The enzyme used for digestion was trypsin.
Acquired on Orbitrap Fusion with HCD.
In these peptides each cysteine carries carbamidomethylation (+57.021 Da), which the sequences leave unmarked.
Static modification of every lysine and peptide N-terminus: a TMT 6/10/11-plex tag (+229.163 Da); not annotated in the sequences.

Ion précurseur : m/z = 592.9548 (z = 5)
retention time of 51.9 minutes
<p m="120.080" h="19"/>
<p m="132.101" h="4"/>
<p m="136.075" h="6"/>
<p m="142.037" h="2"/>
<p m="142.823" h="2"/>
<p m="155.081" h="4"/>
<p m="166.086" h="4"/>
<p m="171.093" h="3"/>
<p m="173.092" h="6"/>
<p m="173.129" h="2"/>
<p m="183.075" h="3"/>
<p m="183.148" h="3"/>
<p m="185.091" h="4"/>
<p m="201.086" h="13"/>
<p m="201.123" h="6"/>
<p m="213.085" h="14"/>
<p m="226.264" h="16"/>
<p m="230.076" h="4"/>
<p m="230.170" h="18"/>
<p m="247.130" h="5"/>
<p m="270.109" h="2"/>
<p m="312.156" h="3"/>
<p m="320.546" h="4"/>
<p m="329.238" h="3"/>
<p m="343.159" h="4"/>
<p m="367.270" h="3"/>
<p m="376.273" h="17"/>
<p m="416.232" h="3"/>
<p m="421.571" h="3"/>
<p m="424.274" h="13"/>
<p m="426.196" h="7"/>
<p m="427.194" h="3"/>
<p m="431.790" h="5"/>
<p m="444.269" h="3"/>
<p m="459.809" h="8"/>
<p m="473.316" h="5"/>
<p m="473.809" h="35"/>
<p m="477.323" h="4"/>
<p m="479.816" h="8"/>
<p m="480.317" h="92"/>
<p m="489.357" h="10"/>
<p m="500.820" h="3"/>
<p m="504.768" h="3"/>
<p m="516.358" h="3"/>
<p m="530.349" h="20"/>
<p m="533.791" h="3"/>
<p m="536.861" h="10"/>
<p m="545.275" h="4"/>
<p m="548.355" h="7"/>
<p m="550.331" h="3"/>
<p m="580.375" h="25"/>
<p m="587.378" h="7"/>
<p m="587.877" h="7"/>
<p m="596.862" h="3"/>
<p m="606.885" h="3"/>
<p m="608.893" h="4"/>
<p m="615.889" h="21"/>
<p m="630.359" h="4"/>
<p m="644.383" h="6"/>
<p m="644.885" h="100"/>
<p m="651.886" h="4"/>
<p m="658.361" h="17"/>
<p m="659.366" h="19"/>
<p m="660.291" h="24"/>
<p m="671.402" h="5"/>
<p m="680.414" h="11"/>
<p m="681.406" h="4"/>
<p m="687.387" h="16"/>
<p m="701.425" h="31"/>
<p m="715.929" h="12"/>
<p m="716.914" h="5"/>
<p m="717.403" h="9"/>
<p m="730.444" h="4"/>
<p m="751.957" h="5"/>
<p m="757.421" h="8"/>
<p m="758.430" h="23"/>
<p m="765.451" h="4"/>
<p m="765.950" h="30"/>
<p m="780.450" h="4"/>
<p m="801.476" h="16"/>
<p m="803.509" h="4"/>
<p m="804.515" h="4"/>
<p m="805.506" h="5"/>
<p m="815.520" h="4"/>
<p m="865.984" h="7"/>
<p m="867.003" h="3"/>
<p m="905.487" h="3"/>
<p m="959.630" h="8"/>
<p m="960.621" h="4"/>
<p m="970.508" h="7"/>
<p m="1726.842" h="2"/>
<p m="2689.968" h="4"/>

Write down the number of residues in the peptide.
18 residues in total.

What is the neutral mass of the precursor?
By the relation M = (m/z − 1.00728) × 5, M is 2959.738 Da.

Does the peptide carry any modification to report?
No, nothing to report.

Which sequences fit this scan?
* KPYVLNDLEAEASLPEKK [0.99]

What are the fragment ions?
m/z 136.075: imm. Y
m/z 173.092: int(EA-CO)
m/z 173.129: int(SL-CO)
m/z 183.075: int(EA-H2O)
m/z 201.086: int(EA)
m/z 201.123: int(SL)
m/z 230.076: int(ND)
m/z 230.170: tag ion
m/z 320.546: y4+++
m/z 343.159: int(LND)
m/z 367.270: y2++
m/z 376.273: y1
m/z 424.274: b3++
m/z 431.790: y3++
m/z 473.809: b4++
m/z 480.317: y4++
m/z 530.349: b5++
m/z 536.861: y5++
m/z 580.375: y6++
m/z 587.378: b6++
m/z 587.877: b6++ 13C
m/z 606.885: y7-H2O++
m/z 615.889: y7++
m/z 644.885: b7++
m/z 671.402: y8-H2O++
m/z 680.414: y8++
m/z 701.425: b8++
m/z 715.929: y9++
m/z 765.950: b9++
m/z 780.450: y10++
m/z 801.476: b10++
m/z 865.984: b11++
m/z 959.630: y4

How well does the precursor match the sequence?
From the calculated m/z, 592.9554, an error of -1.0 ppm follows.

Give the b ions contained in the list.
b3, b4, b5, b6, b7, b8, b9, b10 and b11.